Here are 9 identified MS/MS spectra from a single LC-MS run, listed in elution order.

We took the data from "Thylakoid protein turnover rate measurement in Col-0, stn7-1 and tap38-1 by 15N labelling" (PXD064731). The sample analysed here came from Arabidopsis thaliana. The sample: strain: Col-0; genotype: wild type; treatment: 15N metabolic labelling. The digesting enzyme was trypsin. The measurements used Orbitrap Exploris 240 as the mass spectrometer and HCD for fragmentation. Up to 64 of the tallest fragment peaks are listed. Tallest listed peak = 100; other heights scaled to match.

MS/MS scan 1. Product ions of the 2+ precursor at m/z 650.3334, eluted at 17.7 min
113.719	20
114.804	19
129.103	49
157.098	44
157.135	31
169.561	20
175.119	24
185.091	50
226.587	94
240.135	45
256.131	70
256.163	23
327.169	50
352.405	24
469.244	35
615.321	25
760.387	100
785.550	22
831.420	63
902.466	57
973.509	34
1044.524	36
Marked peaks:
* 831.420 = y8+
* 902.466 = y9+ +A
* 973.509 = y10+ +A
* 1044.524 = y11+ +A
* 185.091 = b2+ +SP
* 256.131 = b3+ +A
* 327.169 = b4+ +A
* 469.244 = b6+ +AA
* 129.103 = y1-H2O+
* 157.098 = a2+
* 240.135 = int(PAA)
Likeliest peptide: SPAAAAENGGDLVK
Conf.: strong, 90%
Alternative assignments: n/a

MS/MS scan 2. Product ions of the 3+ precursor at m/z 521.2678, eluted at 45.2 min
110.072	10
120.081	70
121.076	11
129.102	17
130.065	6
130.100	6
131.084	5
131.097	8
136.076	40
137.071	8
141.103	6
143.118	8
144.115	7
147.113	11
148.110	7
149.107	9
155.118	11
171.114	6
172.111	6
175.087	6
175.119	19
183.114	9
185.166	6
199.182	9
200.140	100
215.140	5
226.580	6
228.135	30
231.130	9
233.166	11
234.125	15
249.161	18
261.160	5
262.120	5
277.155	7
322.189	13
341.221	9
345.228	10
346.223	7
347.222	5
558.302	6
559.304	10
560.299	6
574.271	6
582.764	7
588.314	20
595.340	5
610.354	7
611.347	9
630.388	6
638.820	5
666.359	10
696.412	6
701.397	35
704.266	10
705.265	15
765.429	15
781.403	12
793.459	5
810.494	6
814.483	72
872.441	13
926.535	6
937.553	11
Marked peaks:
* 175.119 = y1+ +R
* 322.189 = y2+ +F
* 574.271 = y4+ +HD
* 872.441 = y7+ +GIQ
* 262.120 = b2+ +NF
* 234.125 = a2+
* 110.072 = immonium H
* 120.081 = immonium F
Likeliest peptide: NFELSVGIQHDFR
Conf.: strong, 90%
Alternative assignments: n/a

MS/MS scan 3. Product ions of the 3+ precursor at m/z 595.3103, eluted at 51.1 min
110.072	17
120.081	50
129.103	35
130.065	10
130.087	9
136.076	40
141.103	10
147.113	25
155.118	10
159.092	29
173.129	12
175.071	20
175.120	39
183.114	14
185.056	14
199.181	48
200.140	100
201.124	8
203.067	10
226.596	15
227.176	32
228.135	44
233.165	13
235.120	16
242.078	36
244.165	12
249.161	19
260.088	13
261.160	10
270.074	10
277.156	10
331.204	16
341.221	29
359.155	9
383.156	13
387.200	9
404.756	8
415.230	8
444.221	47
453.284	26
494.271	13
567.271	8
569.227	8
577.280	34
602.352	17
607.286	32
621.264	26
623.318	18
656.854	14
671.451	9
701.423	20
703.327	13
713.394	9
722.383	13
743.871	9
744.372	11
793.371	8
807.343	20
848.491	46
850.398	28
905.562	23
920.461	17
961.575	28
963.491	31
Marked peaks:
* 147.113 = y1+ +K
* 671.451 = y6+
* 404.756 = y7++ +H
* 905.562 = y8+ +P
* 453.284 = y8++
* 656.854 = y11++ +YED
* 713.394 = y12++ +L
* 203.067 = b2+ +DS
* 260.088 = b3+ +G
* 359.155 = b4+ +V
* 129.103 = y1-H2O+
* 130.087 = y1-NH3+
* 185.056 = b2-H2O+
* 242.078 = b3-H2O+
* 175.071 = a2+
* 110.072 = immonium H
* 136.076 = immonium Y
Likeliest peptide: DSGVLYEDPHIQIGIK
Conf.: very strong, 99%
Alternative assignments: n/a

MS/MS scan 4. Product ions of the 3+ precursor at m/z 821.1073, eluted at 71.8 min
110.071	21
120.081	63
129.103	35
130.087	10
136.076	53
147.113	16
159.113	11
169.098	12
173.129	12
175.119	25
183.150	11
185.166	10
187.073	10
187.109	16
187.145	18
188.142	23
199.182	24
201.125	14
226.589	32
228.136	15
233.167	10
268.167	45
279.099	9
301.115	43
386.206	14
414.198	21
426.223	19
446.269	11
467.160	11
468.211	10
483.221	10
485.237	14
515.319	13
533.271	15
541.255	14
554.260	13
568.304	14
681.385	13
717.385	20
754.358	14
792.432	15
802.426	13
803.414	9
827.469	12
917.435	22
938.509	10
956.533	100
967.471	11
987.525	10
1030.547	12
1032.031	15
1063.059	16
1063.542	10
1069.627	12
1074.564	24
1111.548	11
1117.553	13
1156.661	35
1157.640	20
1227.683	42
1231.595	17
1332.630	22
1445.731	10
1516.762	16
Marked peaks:
* 175.119 = y1+ +R
* 426.223 = y4+ +GGH
* 541.255 = y5+ +D
* 754.358 = y7+ +NV
* 917.435 = y8+ +Y
* 1117.553 = y10+ +SL
* 1231.595 = y11+ +N
* 1332.630 = y12+ +T
* 1445.731 = y13+ +L
* 1516.762 = y14+ +A
* 1032.031 = y20++
* 187.109 = b2+ +VS
* 169.098 = b2-H2O+
* 268.167 = b3-H2O+
* 159.113 = a2+
* 228.136 = int(IGG)
* 110.071 = immonium H
* 136.076 = immonium Y
Likeliest peptide: VSVIGGLGVYALTNSLYNVDGGHR
Conf.: very strong, 99%
Alternative assignments: n/a

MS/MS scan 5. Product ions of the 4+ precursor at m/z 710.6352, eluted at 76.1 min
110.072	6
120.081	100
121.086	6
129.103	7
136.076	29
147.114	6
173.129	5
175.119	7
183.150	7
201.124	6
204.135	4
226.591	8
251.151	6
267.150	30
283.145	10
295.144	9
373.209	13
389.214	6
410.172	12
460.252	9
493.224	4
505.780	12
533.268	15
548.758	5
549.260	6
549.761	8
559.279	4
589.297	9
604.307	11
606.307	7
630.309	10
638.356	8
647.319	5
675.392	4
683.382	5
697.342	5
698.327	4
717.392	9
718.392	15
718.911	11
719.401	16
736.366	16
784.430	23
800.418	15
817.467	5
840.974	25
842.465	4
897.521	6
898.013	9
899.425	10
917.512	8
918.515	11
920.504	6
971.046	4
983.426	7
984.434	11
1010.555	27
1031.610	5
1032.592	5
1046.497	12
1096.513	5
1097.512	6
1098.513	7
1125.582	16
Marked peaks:
* 147.114 = y1+ +K
* 204.135 = y2+ +G
* 389.214 = y4+ +GQ
* 460.252 = y5+ +A
* 589.297 = y6+ +E
* 736.366 = y7+ +F
* 899.425 = y8+ +Y
* 1046.497 = y9+ +F
* 683.382 = b12++
* 718.911 = b13++ +A
* 784.430 = b14++ +M
* 840.974 = b15++ +L
* 897.521 = b16++ +I
* 971.046 = b17++ +F
* 129.103 = y1-H2O+
* 675.392 = b6-NH3+
* 918.515 = b8-NH3+
* 1031.610 = b9-NH3+
* 110.072 = immonium H
* 120.081 = immonium F
* 136.076 = immonium Y
* 121.086 = immonium F M+1
Likeliest peptide: LAEIKHSRLAM(ox)VAMLIFYFEAGQGK
Conf.: strong, 95%
Alternative assignments: n/a
Probably mixed in: HLSDPFGNNLLTVIAGTAER (3+, m/z 709.04): y1+ 175.119, b2+ 251.151, y5+ 533.268, y6+ 604.307, y7+ 717.392, y9+ 917.512

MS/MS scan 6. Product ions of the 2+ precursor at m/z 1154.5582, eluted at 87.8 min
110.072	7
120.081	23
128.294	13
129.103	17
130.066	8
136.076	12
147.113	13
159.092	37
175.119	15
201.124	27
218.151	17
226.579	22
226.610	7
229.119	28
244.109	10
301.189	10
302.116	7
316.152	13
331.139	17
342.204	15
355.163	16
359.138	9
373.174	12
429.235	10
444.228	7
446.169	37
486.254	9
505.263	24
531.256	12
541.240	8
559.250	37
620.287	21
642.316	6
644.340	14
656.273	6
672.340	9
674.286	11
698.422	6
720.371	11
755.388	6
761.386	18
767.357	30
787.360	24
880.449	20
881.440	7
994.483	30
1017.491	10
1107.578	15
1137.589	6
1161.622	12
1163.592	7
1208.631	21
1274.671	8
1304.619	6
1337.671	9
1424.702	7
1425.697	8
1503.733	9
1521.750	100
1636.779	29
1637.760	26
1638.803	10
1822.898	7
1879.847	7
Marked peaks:
* 147.113 = y1+ +K
* 218.151 = y2+ +A
* 505.263 = y5+ +SAE
* 620.287 = y6+ +D
* 767.357 = y7+ +F
* 880.449 = y8+ +L
* 994.483 = y9+ +N
* 1107.578 = y10+ +L
* 1208.631 = y11+ +T
* 1337.671 = y12+ +E
* 1424.702 = y13+ +S
* 1521.750 = y14+ +P
* 761.386 = y14++
* 1636.779 = y15+ +D
* 1879.847 = y17+ +GW
* 229.119 = b2+ +ID
* 342.204 = b3+ +I
* 429.235 = b4+ +S
* 486.254 = b5+ +G
* 672.340 = b6+ +W
* 787.360 = b7+ +D
* 129.103 = y1-H2O+
* 1503.733 = y14-H2O+
* 201.124 = a2+
* 644.340 = a6+
* 244.109 = int(GW)
* 302.116 = int(WD)
* 316.152 = int(DIS)
* 331.139 = int(SGW)
* 359.138 = int(GWD)
* 373.174 = int(DISG)
* 444.228 = int(ISGW)
* 446.169 = int(SGWD)
* 642.316 = int(PSETLN)
* 120.081 = immonium F
* 159.092 = immonium W
* 1425.697 = y13+ M+1
Likeliest peptide: IDISGWDPSETLNLFDSAEAK
Conf.: very strong, 99%
Alternative assignments: n/a

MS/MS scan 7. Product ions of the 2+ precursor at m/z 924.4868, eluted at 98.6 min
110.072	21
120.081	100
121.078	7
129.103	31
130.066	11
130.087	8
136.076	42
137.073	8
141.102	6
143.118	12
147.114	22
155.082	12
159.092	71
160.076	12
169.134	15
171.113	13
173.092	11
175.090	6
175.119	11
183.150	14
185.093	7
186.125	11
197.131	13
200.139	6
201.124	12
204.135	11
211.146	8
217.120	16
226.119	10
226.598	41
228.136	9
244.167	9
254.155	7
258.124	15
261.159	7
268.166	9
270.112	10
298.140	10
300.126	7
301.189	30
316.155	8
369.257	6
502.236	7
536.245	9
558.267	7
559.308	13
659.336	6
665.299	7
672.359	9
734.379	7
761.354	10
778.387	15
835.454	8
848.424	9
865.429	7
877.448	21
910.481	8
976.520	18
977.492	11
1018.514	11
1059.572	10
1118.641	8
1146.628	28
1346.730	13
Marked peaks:
* 147.114 = y1+ +K
* 204.135 = y2+ +G
* 536.245 = y5+ +C(cam)AT
* 665.299 = y6+ +E
* 778.387 = y7+ +L
* 877.448 = y8+ +V
* 976.520 = y9+ +V
* 1146.628 = y11+ +GL
* 1346.730 = y13+ +SL
* 316.155 = b3+ +SDI
* 502.236 = b4+ +W
* 129.103 = y1-H2O+
* 130.087 = y1-NH3+
* 186.125 = y2-H2O+
* 761.354 = y7-NH3+
* 298.140 = b3-H2O+
* 159.092 = immonium W
Likeliest peptide: SDIWSLGLVVLEC(cam)ATGK
Conf.: very strong, 98%
Alternative assignments: n/a

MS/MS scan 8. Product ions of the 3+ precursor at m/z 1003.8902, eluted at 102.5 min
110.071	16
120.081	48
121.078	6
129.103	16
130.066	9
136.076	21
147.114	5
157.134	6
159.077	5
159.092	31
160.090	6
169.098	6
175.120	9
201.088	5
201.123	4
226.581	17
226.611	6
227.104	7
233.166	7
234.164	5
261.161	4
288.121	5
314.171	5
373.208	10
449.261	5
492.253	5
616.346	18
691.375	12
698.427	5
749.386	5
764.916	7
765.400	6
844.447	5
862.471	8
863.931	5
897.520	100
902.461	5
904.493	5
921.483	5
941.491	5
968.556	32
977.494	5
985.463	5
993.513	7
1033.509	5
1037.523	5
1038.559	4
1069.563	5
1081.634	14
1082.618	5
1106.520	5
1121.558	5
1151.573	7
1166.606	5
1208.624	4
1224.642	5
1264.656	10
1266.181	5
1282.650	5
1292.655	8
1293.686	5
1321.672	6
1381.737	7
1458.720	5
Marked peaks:
* 175.120 = y1+ +R
* 616.346 = y6+
* 897.520 = y9+ +PAI
* 449.261 = y9++
* 968.556 = y10+ +A
* 1081.634 = y11+ +L
* 261.161 = b2+ +LF
* 492.253 = b5+ +GSS
* 749.386 = b8+ +SLG
* 862.471 = b9+ +L
* 1381.737 = b14+
* 844.447 = b9-H2O+
* 1151.573 = b12-H2O+
* 1264.656 = b13-H2O+
* 233.166 = a2+
* 159.077 = int(SA)
* 169.098 = int(AP)
* 201.088 = int(EA)
* 201.123 = int(SL)
* 288.121 = int(SEA)
* 314.171 = int(EAL)
* 120.081 = immonium F
* 136.076 = immonium Y
Likeliest peptide: LFGSSSLGLGYSLVFSEALLAPAIPSVSAR
Conf.: strong, 90%
Alternative assignments: n/a

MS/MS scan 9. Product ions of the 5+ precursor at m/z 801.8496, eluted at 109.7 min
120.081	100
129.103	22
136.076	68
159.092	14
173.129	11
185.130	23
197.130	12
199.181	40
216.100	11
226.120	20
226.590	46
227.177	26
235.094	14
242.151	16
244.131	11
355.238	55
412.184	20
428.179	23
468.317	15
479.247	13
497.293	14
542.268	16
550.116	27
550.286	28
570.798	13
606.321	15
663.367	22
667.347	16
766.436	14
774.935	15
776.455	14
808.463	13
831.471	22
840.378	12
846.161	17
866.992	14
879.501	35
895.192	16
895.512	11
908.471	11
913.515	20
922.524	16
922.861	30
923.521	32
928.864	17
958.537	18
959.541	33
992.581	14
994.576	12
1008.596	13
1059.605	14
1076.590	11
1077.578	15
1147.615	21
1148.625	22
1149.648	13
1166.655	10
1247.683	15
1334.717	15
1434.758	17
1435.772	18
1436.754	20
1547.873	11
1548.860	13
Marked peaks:
* 766.436 = y7+
* 913.515 = y8+ +F
* 1076.590 = y9+ +Y
* 1147.615 = y10+ +A
* 1434.758 = y13+ +TSV
* 1547.873 = y14+ +L
* 958.537 = y18++
* 227.177 = b2+ +II
* 355.238 = b3+ +Q
* 468.317 = b4+ +L
* 879.501 = b8+
* 992.581 = b9+ +L
* 129.103 = y1-H2O+
* 895.512 = y8-H2O+
* 199.181 = a2+
* 242.151 = int(AGL)
* 412.184 = int(PQGE)
* 428.179 = int(PTND)
* 120.081 = immonium F
* 136.076 = immonium Y
* 1148.625 = y10+ M+1
* 1435.772 = y13+ M+1
Likeliest peptide: IIQLPQGELAAPTNDINTTVALALLTSVAYFYAGLSKK
Conf.: strong, 90%
Alternative assignments: n/a